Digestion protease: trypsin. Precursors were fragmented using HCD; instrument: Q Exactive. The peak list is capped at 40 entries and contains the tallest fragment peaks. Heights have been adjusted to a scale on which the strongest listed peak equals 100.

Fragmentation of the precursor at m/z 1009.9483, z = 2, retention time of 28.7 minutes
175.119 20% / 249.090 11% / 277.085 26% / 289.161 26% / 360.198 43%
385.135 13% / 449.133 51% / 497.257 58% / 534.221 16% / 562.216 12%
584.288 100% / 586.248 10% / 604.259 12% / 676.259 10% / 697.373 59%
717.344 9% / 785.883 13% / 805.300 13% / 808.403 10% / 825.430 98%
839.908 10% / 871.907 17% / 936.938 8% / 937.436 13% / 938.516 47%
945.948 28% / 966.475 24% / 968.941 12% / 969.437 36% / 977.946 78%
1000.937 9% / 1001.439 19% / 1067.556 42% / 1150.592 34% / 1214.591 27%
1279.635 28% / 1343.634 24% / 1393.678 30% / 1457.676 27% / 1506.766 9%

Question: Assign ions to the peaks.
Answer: y1 (175.119); y2 (289.161); y3 (360.198); y4 (497.257); y5 (584.288); y6 (697.373); y7 (825.430); y8 (938.516); y9 (1067.556); y10 (1214.591); y11 (1343.634); y12 (1457.676); y13^2 (785.883); y15^2 (871.907); b2 (277.085); b4 (449.133); b5 (562.216); b6 (676.259); b7 (805.300); y7-17 (808.403); y10-64 (1150.592); y11-64 (1279.635); y12-64 (1393.678); y13-64 (1506.766); y15-64^2 (839.908); b4-64 (385.135); a2 (249.090); a5 (534.221); parent-64^2 (977.946); parent-18^2 (1000.937); parent-17^2 (1001.439)

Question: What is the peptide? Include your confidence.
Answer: M[+15.9949]EGDLNEM[+15.9949]EIQLSHANR
How sure: 0.99
Alternatives: none

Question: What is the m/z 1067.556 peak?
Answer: The peak at m/z 1067.556 is the ion y9, which here means the last 9 residues (EIQLSHANR), charge 1+.

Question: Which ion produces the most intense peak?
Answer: The m/z 584.288 peak is y5, meaning the last 5 residues (SHANR), charge 1+.